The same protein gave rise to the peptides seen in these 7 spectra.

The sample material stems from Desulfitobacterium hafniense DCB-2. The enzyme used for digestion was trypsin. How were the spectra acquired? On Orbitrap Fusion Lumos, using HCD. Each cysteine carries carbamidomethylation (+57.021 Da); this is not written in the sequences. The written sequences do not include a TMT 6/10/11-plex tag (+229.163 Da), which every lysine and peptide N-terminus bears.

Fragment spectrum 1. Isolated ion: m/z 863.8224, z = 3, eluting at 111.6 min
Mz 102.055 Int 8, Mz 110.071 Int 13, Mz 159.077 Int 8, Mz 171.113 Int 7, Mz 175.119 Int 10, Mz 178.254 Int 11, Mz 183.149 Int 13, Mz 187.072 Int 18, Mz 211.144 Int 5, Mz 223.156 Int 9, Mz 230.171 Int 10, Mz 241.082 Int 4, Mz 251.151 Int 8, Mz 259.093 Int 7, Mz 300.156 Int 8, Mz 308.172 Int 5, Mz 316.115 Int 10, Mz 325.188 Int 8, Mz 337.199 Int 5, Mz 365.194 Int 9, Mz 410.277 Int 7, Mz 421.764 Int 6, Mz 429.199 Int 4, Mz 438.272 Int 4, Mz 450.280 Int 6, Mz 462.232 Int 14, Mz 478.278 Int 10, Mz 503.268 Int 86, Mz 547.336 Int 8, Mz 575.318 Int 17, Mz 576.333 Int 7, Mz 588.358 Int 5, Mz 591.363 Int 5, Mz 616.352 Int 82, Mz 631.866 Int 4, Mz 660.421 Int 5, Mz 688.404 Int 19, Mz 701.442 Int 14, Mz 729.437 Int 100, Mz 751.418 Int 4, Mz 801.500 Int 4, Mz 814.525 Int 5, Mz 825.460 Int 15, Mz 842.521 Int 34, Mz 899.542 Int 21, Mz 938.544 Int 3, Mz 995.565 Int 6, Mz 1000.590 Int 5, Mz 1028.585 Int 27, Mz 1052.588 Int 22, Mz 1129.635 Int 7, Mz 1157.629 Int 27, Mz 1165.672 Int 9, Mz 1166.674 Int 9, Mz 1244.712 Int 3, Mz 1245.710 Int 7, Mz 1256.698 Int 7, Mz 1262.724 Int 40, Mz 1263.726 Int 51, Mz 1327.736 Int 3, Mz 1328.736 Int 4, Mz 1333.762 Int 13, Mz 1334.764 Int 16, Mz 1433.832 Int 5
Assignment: GTDIILGEEVAPLGGLHIIGTER [high]
Peak labels:
175.119 y1
462.232 y4
575.318 y5
688.404 y6
825.460 y7
938.544 y8
995.565 y9
1052.588 y10
1165.672 y11
1262.724 y12
631.866 y12++
1333.762 y13
503.268 b3
616.352 b4
729.437 b5
842.521 b6
899.542 b7
1028.585 b8
1157.629 b9
1256.698 b10
1327.736 b11
1244.712 y12-H2O
588.358 a4
701.442 a5
814.525 a6
1000.590 a8
1129.635 a9
159.077 internal GT
171.113 internal LG
183.149 internal PL-CO
187.072 internal GE
211.144 internal PL
223.156 internal LH-CO
241.082 internal EE-H2O
251.151 internal LH
259.093 internal EE
300.156 internal LGE
308.172 internal GLH
316.115 internal GEE
325.188 internal PLGG
365.194 internal GGLH
429.199 internal LGEE
438.272 internal PLGGL
102.055 imm. E
110.071 imm. H
230.171 intact tag
1166.674 y11 13C
1263.726 y12 13C
1328.736 b11 13C
1334.764 y13 13C

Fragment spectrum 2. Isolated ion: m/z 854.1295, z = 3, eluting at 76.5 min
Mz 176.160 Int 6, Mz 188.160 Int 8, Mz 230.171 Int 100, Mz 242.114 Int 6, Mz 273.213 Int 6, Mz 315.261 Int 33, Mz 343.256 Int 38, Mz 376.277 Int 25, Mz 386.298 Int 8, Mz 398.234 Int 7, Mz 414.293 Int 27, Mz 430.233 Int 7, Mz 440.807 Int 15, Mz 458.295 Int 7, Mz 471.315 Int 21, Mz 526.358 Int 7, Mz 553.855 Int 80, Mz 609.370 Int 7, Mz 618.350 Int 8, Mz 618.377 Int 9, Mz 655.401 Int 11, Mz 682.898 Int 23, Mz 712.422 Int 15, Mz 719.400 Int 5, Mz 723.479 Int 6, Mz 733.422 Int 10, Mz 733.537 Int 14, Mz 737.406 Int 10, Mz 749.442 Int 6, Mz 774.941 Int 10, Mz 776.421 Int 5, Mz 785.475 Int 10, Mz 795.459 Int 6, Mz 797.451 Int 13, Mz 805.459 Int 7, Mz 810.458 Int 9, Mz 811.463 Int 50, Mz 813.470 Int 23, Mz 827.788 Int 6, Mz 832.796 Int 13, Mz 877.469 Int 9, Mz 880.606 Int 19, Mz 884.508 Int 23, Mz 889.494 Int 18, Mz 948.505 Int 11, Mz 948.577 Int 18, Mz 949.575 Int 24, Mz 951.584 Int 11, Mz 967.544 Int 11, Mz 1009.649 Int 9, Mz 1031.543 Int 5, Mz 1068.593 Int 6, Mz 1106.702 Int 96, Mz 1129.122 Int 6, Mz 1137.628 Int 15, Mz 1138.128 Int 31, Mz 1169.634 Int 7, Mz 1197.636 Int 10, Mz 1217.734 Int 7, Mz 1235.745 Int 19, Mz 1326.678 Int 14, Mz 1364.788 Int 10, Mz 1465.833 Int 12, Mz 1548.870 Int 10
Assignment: LAGM(ox)TGTAM(ox)TEEPEFKK [high]
Peak labels:
376.277 y1
733.537 y2
880.606 y3
440.807 y3++
1009.649 y4
1106.702 y5
553.855 y5++
1235.745 y6
618.377 y6++
1364.788 y7
682.898 y7++
1465.833 y8
733.422 y8++
343.256 b1
414.293 b2
471.315 b3
618.350 b4
719.400 b5
776.421 b6
877.469 b7
948.505 b8
1217.734 y6-H2O
609.370 y6-H2O++
1548.870 y9-CH4SO
655.401 b5-CH4SO
712.422 b6-CH4SO
813.470 b7-CH4SO
884.508 b8-CH4SO
1031.543 b9-CH4SO
315.261 a1
386.298 a2
832.796 precursor-CH4SO+++
230.171 intact tag

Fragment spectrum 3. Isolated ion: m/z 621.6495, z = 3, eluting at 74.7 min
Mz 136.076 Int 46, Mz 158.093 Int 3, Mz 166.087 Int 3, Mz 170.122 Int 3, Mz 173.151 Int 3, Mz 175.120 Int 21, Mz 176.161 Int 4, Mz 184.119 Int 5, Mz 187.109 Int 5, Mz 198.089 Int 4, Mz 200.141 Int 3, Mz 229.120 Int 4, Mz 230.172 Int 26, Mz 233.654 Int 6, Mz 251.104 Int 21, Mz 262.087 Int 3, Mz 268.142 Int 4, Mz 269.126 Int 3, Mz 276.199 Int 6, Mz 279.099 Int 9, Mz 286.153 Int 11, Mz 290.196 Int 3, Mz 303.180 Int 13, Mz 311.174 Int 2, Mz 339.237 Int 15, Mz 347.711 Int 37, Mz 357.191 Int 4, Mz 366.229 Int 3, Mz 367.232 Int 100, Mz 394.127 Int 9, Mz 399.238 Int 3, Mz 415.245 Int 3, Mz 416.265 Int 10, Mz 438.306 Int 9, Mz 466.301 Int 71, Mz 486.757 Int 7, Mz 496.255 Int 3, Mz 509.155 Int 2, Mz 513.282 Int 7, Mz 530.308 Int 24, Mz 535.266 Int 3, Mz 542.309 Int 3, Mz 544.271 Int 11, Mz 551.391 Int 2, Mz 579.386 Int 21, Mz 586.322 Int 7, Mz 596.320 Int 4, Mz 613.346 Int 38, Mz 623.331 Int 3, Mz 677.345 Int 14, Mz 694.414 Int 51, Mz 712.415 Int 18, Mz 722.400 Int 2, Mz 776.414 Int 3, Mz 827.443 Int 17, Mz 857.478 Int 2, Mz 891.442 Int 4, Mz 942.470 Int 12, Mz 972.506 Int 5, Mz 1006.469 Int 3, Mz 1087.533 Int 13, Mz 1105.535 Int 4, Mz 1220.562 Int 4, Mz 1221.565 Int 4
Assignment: HVLDYDDVM(ox)NLQR [high]
Peak labels:
175.120 y1
303.180 y2
416.265 y3
530.308 y4
677.345 y5
776.414 y6
891.442 y7
1006.469 y8
367.232 b1
184.119 b1++
466.301 b2
233.654 b2++
579.386 b3
290.196 b3++
694.414 b4
347.711 b4++
857.478 b5
972.506 b6
486.757 b6++
1087.533 b7
544.271 b7++
158.093 y1-NH3
286.153 y2-NH3
399.238 y3-NH3
513.282 y4-NH3
613.346 y5-CH4SO
712.415 y6-CH4SO
827.443 y7-CH4SO
942.470 y8-CH4SO
1105.535 y9-CH4SO
1220.562 y10-CH4SO
535.266 b7-H2O++
339.237 a1
438.306 a2
551.391 a3
229.120 internal LD
251.104 internal DY-CO
262.087 internal M(ox)N
279.099 internal DY
394.127 internal DYD
509.155 internal DYDD
136.076 imm. Y
230.172 intact tag
1221.565 y10-CH4SO 13C

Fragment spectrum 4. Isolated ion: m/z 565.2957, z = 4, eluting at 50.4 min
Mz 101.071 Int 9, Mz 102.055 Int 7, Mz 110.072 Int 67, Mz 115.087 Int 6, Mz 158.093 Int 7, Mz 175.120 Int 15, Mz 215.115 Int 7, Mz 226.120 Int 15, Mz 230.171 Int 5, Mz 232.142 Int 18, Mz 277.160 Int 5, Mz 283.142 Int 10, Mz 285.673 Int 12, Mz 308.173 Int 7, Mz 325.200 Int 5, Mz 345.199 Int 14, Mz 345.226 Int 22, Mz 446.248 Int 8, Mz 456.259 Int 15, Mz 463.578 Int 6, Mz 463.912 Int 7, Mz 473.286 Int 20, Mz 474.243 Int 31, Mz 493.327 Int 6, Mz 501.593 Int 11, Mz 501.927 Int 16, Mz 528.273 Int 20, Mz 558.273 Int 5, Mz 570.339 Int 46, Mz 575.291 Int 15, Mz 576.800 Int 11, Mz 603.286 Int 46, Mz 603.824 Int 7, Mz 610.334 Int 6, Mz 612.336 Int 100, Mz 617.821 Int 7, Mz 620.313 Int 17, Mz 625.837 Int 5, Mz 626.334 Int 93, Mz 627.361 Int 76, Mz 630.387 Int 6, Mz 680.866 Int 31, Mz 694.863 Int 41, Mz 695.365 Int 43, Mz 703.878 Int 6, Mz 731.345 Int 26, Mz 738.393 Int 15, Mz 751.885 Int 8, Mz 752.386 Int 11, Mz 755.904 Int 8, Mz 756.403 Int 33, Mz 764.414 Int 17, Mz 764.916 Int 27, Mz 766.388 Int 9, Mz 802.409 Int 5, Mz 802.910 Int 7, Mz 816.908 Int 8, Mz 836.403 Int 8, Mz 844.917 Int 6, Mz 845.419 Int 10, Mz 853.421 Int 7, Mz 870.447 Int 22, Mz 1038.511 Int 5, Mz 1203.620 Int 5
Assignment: DEEQPARPVHNEGPQIGR [high]
Peak labels:
175.120 y1
232.142 y2
345.226 y3
473.286 y4
570.339 y5
285.673 y5++
627.361 y6
756.403 y7
870.447 y8
1203.620 y11
764.414 y14++
345.199 b1
474.243 b2
603.286 b3
731.345 b4
528.273 b7++
576.800 b8++
626.334 b9++
694.863 b10++
463.578 b10+++
751.885 b11++
501.593 b11+++
844.917 b13++
158.093 y1-NH3
215.115 y2-NH3
456.259 y4-NH3
277.160 y5-NH3++
610.334 y6-NH3
738.393 y7-H2O
853.421 y8-NH3
755.904 y14-NH3++
1038.511 b7-NH3
617.821 b9-NH3++
836.403 b13-NH3++
446.248 a2
575.291 a3
226.120 internal QP
283.142 internal GPQ
325.200 internal PAR
101.071 imm. Q
102.055 imm. E
110.072 imm. H
230.171 intact tag
463.912 b10+++ 13C
501.927 b11+++ 13C
695.365 b10++ 13C
752.386 b11++ 13C
764.916 y14++ 13C
845.419 b13++ 13C

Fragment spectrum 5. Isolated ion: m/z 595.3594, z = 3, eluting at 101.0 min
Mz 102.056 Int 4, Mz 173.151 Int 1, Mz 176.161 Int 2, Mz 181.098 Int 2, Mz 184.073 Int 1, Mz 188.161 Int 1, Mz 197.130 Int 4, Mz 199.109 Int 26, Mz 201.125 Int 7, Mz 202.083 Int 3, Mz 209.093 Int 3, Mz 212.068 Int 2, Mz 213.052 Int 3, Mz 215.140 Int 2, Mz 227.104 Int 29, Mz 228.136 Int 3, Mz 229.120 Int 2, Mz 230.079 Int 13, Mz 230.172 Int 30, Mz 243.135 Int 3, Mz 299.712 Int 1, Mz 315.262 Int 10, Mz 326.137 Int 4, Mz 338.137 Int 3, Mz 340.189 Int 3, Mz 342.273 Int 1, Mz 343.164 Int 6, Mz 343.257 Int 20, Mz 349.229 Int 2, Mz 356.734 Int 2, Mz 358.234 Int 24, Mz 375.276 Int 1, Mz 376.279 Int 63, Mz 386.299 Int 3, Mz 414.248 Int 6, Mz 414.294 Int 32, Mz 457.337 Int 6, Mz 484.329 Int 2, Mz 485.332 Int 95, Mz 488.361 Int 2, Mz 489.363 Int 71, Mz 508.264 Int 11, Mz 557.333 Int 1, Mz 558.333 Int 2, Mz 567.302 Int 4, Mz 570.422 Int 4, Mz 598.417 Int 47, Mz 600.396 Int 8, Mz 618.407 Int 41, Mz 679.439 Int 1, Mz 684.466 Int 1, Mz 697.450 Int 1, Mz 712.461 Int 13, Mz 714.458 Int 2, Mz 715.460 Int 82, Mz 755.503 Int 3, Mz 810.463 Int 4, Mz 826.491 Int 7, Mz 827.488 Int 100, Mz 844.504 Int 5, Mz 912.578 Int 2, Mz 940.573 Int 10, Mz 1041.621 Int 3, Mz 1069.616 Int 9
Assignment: IAAINDLEPEIK [high]
Peak labels:
376.279 y1
489.363 y2
618.407 y3
715.460 y4
358.234 y4++
844.504 y5
343.257 b1
414.294 b2
485.332 b3
598.417 b4
712.461 b5
827.488 b6
940.573 b7
1069.616 b8
600.396 y3-H2O
697.450 y4-H2O
349.229 y4-H2O++
826.491 y5-H2O
810.463 b6-NH3
315.262 a1
386.299 a2
457.337 a3
570.422 a4
684.466 a5
912.578 a7
1041.621 a8
199.109 internal EP-CO
201.125 internal DL-CO
202.083 internal ND-CO
209.093 internal EP-H2O
215.140 internal LE-CO
227.104 internal EP
228.136 internal IN
229.120 internal DL
230.079 internal ND
243.135 internal LE
340.189 internal LEP
343.164 internal IND
102.056 imm. E
230.172 intact tag

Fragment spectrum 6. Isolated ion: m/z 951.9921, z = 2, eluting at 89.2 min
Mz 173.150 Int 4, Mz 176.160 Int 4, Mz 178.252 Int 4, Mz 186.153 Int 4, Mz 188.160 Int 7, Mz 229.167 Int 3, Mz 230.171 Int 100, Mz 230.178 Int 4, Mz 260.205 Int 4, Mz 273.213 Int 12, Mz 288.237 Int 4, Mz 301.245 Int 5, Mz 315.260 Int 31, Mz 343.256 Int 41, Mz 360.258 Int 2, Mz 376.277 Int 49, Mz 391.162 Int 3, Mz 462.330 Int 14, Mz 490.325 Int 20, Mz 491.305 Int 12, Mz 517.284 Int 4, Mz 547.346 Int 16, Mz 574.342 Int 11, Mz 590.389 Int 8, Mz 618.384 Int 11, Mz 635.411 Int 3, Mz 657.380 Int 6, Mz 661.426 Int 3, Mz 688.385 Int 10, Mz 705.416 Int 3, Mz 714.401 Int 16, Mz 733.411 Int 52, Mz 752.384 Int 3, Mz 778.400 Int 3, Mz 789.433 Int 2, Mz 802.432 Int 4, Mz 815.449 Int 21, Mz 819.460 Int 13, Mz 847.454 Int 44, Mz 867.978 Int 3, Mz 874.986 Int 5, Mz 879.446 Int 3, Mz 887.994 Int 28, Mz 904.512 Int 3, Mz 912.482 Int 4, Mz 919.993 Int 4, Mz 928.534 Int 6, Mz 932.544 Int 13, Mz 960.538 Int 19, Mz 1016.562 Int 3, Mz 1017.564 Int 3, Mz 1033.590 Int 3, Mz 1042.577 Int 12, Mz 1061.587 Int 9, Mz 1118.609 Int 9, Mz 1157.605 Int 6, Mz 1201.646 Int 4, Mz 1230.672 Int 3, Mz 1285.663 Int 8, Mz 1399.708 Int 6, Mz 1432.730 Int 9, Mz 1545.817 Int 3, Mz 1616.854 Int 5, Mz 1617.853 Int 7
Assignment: LFGADNITGM(ox)M(ox)DK [high]
Peak labels:
376.277 y1
491.305 y2
343.256 b1
490.325 b2
547.346 b3
618.384 b4
733.411 b5
847.454 b6
960.538 b7
1061.587 b8
1118.609 b9
574.342 y3-CH4SO
778.400 y5-CH4SO
879.446 y6-CH4SO
1201.646 b10-CH4SO
315.260 a1
462.330 a2
590.389 a4
705.416 a5
819.460 a6
932.544 a7
1033.590 a8
919.993 precursor-CH4SO++
391.162 internal FGAD
230.171 intact tag

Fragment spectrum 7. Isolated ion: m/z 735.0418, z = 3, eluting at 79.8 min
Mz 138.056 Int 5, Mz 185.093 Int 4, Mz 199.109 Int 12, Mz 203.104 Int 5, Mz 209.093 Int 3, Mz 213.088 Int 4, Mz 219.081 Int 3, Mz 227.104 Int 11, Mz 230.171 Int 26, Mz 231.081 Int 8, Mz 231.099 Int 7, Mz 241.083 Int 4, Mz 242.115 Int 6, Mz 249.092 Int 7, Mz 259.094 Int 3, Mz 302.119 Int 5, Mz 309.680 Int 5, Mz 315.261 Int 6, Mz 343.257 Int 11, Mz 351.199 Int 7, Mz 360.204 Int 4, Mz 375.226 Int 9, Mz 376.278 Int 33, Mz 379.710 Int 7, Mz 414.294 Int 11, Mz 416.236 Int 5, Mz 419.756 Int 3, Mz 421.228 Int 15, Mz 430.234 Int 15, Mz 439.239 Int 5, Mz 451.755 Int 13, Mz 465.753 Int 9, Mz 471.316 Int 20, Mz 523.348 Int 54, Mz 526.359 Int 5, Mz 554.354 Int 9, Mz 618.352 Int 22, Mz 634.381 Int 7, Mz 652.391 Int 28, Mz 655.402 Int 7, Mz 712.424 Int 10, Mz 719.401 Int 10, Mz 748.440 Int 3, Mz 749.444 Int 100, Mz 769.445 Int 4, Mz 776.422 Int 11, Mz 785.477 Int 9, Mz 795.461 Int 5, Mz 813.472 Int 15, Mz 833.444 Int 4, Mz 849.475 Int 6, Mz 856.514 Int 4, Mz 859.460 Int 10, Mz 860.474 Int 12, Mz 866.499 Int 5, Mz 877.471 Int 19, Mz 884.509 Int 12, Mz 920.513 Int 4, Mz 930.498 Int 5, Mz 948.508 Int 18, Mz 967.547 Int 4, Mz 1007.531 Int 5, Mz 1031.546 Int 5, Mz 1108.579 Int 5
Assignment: LAGM(ox)TGTAM(ox)TEEPEFK [high]
Peak labels:
376.278 y1
523.348 y2
652.391 y3
749.444 y4
375.226 y4++
1007.531 y6
1108.579 y7
343.257 b1
414.294 b2
471.316 b3
618.352 b4
719.401 b5
776.422 b6
877.471 b7
948.508 b8
634.381 y3-H2O
860.474 y5-H2O
554.354 b4-CH4SO
655.402 b5-CH4SO
712.424 b6-CH4SO
813.472 b7-CH4SO
859.460 b7-H2O
884.509 b8-CH4SO
930.498 b8-H2O
1031.546 b9-CH4SO
315.261 a1
849.475 a7
920.513 a8
199.109 internal EP-CO
203.104 internal TE-CO
209.093 internal EP-H2O
213.088 internal TE-H2O
219.081 internal AM(ox)
227.104 internal EP
231.081 internal M(ox)T-H2O
231.099 internal TE
241.083 internal EE-H2O
249.092 internal M(ox)T
259.094 internal EE
230.171 intact tag

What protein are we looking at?
Protein translocase subunit SecA (secA, Q24MT3).

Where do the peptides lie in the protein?
IAAINDLEPEIK (22-33), LAGMTGTAMTEEPEFK (366-381), LAGMTGTAMTEEPEFKK (366-382), GTDIILGEEVAPLGGLHIIGTER (489-511), LFGADNITGMMDK (547-559), HVLDYDDVMNLQR (594-606), DEEQPARPVHNEGPQIGR (797-814).

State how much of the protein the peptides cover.
Coverage 12% (96/834 residues).